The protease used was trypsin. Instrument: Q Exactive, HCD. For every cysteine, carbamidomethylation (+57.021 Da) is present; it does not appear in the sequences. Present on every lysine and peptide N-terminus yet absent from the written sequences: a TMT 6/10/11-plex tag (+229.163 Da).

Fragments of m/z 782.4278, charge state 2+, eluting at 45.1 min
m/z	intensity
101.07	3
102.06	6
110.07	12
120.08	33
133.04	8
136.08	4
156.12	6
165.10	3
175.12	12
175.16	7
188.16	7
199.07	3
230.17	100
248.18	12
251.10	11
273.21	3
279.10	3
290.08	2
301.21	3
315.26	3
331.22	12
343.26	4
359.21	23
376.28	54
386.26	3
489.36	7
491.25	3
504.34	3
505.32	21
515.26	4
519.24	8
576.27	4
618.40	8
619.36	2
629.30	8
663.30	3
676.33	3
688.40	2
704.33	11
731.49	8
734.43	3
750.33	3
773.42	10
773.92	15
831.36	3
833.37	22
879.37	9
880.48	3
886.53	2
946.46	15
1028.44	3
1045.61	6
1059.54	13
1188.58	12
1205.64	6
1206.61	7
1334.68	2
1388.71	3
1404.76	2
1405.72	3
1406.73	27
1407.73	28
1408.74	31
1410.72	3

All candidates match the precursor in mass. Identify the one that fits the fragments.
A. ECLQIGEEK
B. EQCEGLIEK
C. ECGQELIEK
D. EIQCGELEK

The answer is ECGQELIEK, option C. Match counts for b and y ions: 8 for A, 10 for B, 14 for C and 8 for D.

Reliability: 0.99
Interpreted peaks: 376.28 y1, 505.32 y2, 618.40 y3, 731.49 y4, 1045.61 y7, 1205.64 y8, 359.21 b1, 519.24 b2, 576.27 b3, 704.33 b4, 833.37 b5, 946.46 b6, 1059.54 b7, 1188.58 b8, 331.22 a1, 491.25 a2, 676.33 a4, 773.42 p-H2O++, 773.92 p-NH3++, 101.07 Imm-Q, 102.06 Imm-E, 133.04 Imm-C(cam), 230.17 tag ion